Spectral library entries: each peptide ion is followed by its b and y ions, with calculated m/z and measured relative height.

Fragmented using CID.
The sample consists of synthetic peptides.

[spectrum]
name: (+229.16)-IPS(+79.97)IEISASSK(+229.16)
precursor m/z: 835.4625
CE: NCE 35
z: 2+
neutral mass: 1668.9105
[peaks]
m/z: 343.254 | I: 100 <b1+>; m/z: 376.276 | I: 12 <y1+>; m/z: 440.307 | I: 2 <b2+>; m/z: 463.308 | I: 3 <y2+>; m/z: 550.340 | I: 5 <y3+>;
m/z: 607.305 | I: 2 <b3+>; m/z: 615.813 | I: 7 <y9++>; m/z: 621.377 | I: 7 <y4+>; m/z: 664.339 | I: 4 <y10++>; m/z: 708.409 | I: 14 <y5+>;
m/z: 720.389 | I: 9 <b4+>; m/z: 821.493 | I: 9 <y6+>; m/z: 849.432 | I: 4 <b5+>; m/z: 950.536 | I: 15 <y7+>; m/z: 962.516 | I: 6 <b6+>;
m/z: 1049.548 | I: 2 <b7+>; m/z: 1063.620 | I: 11 <y8+>; m/z: 1207.617 | I: 1 <b9+>; m/z: 1230.618 | I: 27 <y9+>; m/z: 1294.649 | I: 3 <b10+>;
m/z: 1327.671 | I: 28 <y10+>

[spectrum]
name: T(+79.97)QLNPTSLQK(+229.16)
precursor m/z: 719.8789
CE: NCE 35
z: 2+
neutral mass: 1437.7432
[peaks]
m/z: 310.080 | I: 3 <b2+>; m/z: 376.276 | I: 42 <y1+>; m/z: 423.164 | I: 9 <b3+>; m/z: 451.779 | I: 16 <y6++>; m/z: 504.334 | I: 34 <y2+>;
m/z: 508.801 | I: 19 <y7++>; m/z: 537.207 | I: 15 <b4+>; m/z: 565.343 | I: 6 <y8++>; m/z: 617.418 | I: 21 <y3+>; m/z: 629.372 | I: 10 <y9++>;
m/z: 634.260 | I: 11 <b5+>; m/z: 704.450 | I: 26 <y4+>; m/z: 735.307 | I: 3 <b6+>; m/z: 805.498 | I: 4 <y5+>; m/z: 822.339 | I: 3 <b7+>;
m/z: 902.551 | I: 100 <y6+>; m/z: 935.423 | I: 6 <b8+>; m/z: 1016.594 | I: 60 <y7+>; m/z: 1063.482 | I: 12 <b9+>; m/z: 1129.678 | I: 6 <y8+>

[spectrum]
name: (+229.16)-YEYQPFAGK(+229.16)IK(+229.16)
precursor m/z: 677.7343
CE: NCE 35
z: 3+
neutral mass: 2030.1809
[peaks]
m/z: 376.276 | I: 24 <y1+>; m/z: 393.234 | I: 11 <b1+>; m/z: 423.812 | I: 2 <y3++>; m/z: 452.323 | I: 24 <y4++>; m/z: 487.842 | I: 19 <y5++>;
m/z: 489.360 | I: 18 <y2+>; m/z: 522.276 | I: 35 <b2+>; m/z: 561.376 | I: 5 <y6++>; m/z: 609.902 | I: 100 <y7++>; m/z: 685.339 | I: 15 <b3+>;
m/z: 755.463 | I: 26 <y9++>; m/z: 771.922 | I: 45 <b9++>; m/z: 813.398 | I: 60 <b4+>; m/z: 819.985 | I: 32 <y10++>; m/z: 828.464 | I: 27 <b10++>;
m/z: 846.618 | I: 2 <y3+>; m/z: 903.639 | I: 21 <y4+>; m/z: 974.676 | I: 11 <y5+>; m/z: 1057.519 | I: 6 <b6+>; m/z: 1121.745 | I: 2 <y6+>;
m/z: 1128.556 | I: 5 <b7+>; m/z: 1218.797 | I: 21 <y7+>

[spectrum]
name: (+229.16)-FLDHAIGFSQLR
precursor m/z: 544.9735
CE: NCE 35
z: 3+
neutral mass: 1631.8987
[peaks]
m/z: 377.239 | I: 1 <b1+>; m/z: 407.226 | I: 100 <b5++>; m/z: 410.737 | I: 1 <y7++>; m/z: 416.262 | I: 2 <y3+>; m/z: 463.768 | I: 27 <b6++>;
m/z: 490.323 | I: 2 <b2+>; m/z: 492.279 | I: 15 <b7++>; m/z: 503.294 | I: 9 <y4+>; m/z: 514.785 | I: 3 <y9++>; m/z: 565.813 | I: 2 <b8++>;
m/z: 605.350 | I: 33 <b3+>; m/z: 609.329 | I: 2 <b9++>; m/z: 650.362 | I: 15 <y5+>; m/z: 673.359 | I: 2 <b10++>; m/z: 707.383 | I: 66 <y6+>;
m/z: 729.901 | I: 2 <b11++>; m/z: 742.409 | I: 7 <b4+>; m/z: 813.446 | I: 3 <b5+>; m/z: 820.468 | I: 42 <y7+>; m/z: 891.505 | I: 10 <y8+>

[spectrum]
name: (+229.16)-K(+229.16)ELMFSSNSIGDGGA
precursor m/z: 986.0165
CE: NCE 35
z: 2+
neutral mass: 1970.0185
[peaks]
m/z: 376.146 | I: 1 <y5+>; m/z: 489.230 | I: 1 <y6+>; m/z: 587.428 | I: 2 <b1+>; m/z: 641.367 | I: 1 <b7++>; m/z: 690.305 | I: 2 <y8+>;
m/z: 698.389 | I: 12 <b8++>; m/z: 716.471 | I: 3 <b2+>; m/z: 741.905 | I: 16 <b9++>; m/z: 798.447 | I: 16 <b10++>; m/z: 826.958 | I: 15 <b11++>;
m/z: 829.555 | I: 4 <b3+>; m/z: 884.471 | I: 100 <b12++>; m/z: 912.982 | I: 10 <b13++>; m/z: 941.493 | I: 14 <b14++>; m/z: 960.595 | I: 7 <b4+>;
m/z: 1107.664 | I: 7 <b5+>; m/z: 1194.696 | I: 3 <b6+>; m/z: 1281.728 | I: 2 <b7+>; m/z: 1395.771 | I: 3 <b8+>; m/z: 1482.803 | I: 2 <b9+>;
m/z: 1595.887 | I: 2 <b10+>

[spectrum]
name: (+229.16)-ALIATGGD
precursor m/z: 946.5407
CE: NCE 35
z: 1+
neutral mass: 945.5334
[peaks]
m/z: 301.207 | I: 22 <b1+>; m/z: 349.135 | I: 1 <y4+>; m/z: 414.291 | I: 69 <b2+>; m/z: 420.173 | I: 1 <y5+>; m/z: 527.375 | I: 100 <b3+>;
m/z: 533.257 | I: 1 <y6+>; m/z: 598.413 | I: 89 <b4+>; m/z: 646.341 | I: 2 <y7+>; m/z: 699.460 | I: 65 <b5+>; m/z: 756.482 | I: 34 <b6+>;
m/z: 813.503 | I: 37 <b7+>

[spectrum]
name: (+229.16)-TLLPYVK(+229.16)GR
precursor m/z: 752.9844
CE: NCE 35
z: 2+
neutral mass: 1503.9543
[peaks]
m/z: 331.218 | I: 16 <b1+>; m/z: 426.269 | I: 5 <y5++>; m/z: 444.302 | I: 40 <b2+>; m/z: 474.795 | I: 4 <y6++>; m/z: 531.337 | I: 3 <y7++>;
m/z: 557.386 | I: 64 <b3+>; m/z: 587.879 | I: 3 <y8++>; m/z: 589.398 | I: 4 <y3+>; m/z: 637.418 | I: 4 <b7++>; m/z: 665.929 | I: 7 <b8++>;
m/z: 688.467 | I: 5 <y4+>; m/z: 817.502 | I: 3 <b5+>; m/z: 851.530 | I: 3 <y5+>; m/z: 916.570 | I: 2 <b6+>; m/z: 948.583 | I: 100 <y6+>;
m/z: 1061.667 | I: 22 <y7+>; m/z: 1174.751 | I: 16 <y8+>; m/z: 1273.828 | I: 1 <b7+>; m/z: 1330.850 | I: 7 <b8+>

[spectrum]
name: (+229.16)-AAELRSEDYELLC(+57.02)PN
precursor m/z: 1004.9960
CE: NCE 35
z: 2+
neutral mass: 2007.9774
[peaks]
m/z: 372.244 | I: 2 <b2+>; m/z: 390.144 | I: 5 <y3+>; m/z: 501.287 | I: 4 <b3+>; m/z: 551.291 | I: 8 <b8++>; m/z: 614.371 | I: 1 <b4+>;
m/z: 632.822 | I: 2 <b9++>; m/z: 697.344 | I: 8 <b10++>; m/z: 698.314 | I: 4 <y11++>; m/z: 745.355 | I: 1 <y6+>; m/z: 753.885 | I: 21 <b11++>;
m/z: 770.472 | I: 2 <b5+>; m/z: 810.428 | I: 36 <b12++>; m/z: 819.377 | I: 4 <y13++>; m/z: 890.443 | I: 100 <b13++>; m/z: 908.418 | I: 2 <y7+>;
m/z: 938.969 | I: 4 <b14++>; m/z: 986.547 | I: 4 <b7+>; m/z: 1101.574 | I: 19 <b8+>; m/z: 1264.637 | I: 3 <b9+>; m/z: 1393.680 | I: 7 <b10+>;
m/z: 1395.621 | I: 1 <y11+>; m/z: 1506.764 | I: 6 <b11+>; m/z: 1508.705 | I: 2 <y12+>; m/z: 1619.848 | I: 18 <b12+>; m/z: 1779.878 | I: 5 <b13+>

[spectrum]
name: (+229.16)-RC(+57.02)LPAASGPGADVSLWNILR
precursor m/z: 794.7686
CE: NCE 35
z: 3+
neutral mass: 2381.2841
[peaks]
m/z: 273.655 | I: 1 <b2++>; m/z: 288.203 | I: 1 <y2+>; m/z: 330.197 | I: 2 <b3++>; m/z: 378.723 | I: 2 <b4++>; m/z: 401.287 | I: 2 <y3+>;
m/z: 414.242 | I: 4 <b5++>; m/z: 449.760 | I: 5 <b6++>; m/z: 493.276 | I: 7 <b7++>; m/z: 515.330 | I: 7 <y4+>; m/z: 521.787 | I: 14 <b8++>;
m/z: 546.302 | I: 1 <b2+>; m/z: 558.314 | I: 1 <y9++>; m/z: 570.313 | I: 5 <b9++>; m/z: 598.824 | I: 21 <b10++>; m/z: 622.343 | I: 2 <y11++>;
m/z: 634.343 | I: 16 <b11++>; m/z: 659.386 | I: 5 <b3+>; m/z: 670.870 | I: 13 <y12++>; m/z: 691.856 | I: 100 <b12++>; m/z: 699.380 | I: 5 <y13++>;
m/z: 701.409 | I: 19 <y5+>; m/z: 741.390 | I: 19 <b13++>; m/z: 742.896 | I: 5 <y14++>; m/z: 756.439 | I: 4 <b4+>; m/z: 778.415 | I: 5 <y15++>;
m/z: 784.906 | I: 6 <b14++>; m/z: 814.493 | I: 10 <y6+>; m/z: 827.476 | I: 8 <b5+>; m/z: 841.448 | I: 13 <b15++>; m/z: 862.460 | I: 3 <y17++>;
m/z: 898.513 | I: 10 <b6+>; m/z: 901.525 | I: 38 <y7+>; m/z: 919.002 | I: 1 <y18++>; m/z: 934.488 | I: 8 <b16++>; m/z: 985.545 | I: 8 <b7+>;
m/z: 991.509 | I: 16 <b17++>; m/z: 1000.594 | I: 29 <y8+>; m/z: 1042.567 | I: 19 <b8+>; m/z: 1048.051 | I: 8 <b18++>; m/z: 1104.594 | I: 8 <b19++>;
m/z: 1115.621 | I: 22 <y9+>; m/z: 1186.658 | I: 6 <y10+>; m/z: 1243.679 | I: 7 <y11+>; m/z: 1340.732 | I: 9 <y12+>; m/z: 1382.705 | I: 1 <b12+>;
m/z: 1397.754 | I: 3 <y13+>; m/z: 1484.786 | I: 2 <y14+>; m/z: 1555.823 | I: 1 <y15+>

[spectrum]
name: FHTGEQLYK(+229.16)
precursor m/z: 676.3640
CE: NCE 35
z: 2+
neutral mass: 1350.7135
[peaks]
m/z: 285.135 | I: 75 <b2+>; m/z: 350.656 | I: 2 <b6++>; m/z: 376.276 | I: 65 <y1+>; m/z: 386.182 | I: 19 <b3+>; m/z: 390.744 | I: 4 <y4++>;
m/z: 407.198 | I: 2 <b7++>; m/z: 443.204 | I: 6 <b4+>; m/z: 483.777 | I: 4 <y6++>; m/z: 488.730 | I: 5 <b8++>; m/z: 534.300 | I: 12 <y7++>;
m/z: 539.339 | I: 84 <y2+>; m/z: 572.246 | I: 31 <b5+>; m/z: 602.830 | I: 48 <y8++>; m/z: 652.423 | I: 56 <y3+>; m/z: 700.305 | I: 25 <b6+>;
m/z: 780.482 | I: 46 <y4+>; m/z: 813.389 | I: 46 <b7+>; m/z: 909.524 | I: 11 <y5+>; m/z: 966.546 | I: 57 <y6+>; m/z: 976.452 | I: 23 <b8+>;
m/z: 1067.593 | I: 100 <y7+>

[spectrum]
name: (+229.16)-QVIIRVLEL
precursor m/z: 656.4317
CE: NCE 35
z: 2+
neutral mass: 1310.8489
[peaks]
m/z: 358.229 | I: 22 <b1+>; m/z: 420.287 | I: 20 <b5++>; m/z: 457.297 | I: 16 <b2+>; m/z: 469.821 | I: 9 <b6++>; m/z: 526.363 | I: 22 <b7++>;
m/z: 570.381 | I: 24 <b3+>; m/z: 590.884 | I: 100 <b8++>; m/z: 629.398 | I: 12 <y5+>; m/z: 683.465 | I: 10 <b4+>; m/z: 742.482 | I: 10 <y6+>;
m/z: 839.566 | I: 2 <b5+>; m/z: 855.566 | I: 19 <y7+>; m/z: 938.635 | I: 1 <b6+>; m/z: 954.635 | I: 30 <y8+>; m/z: 1051.719 | I: 3 <b7+>;
m/z: 1180.761 | I: 1 <b8+>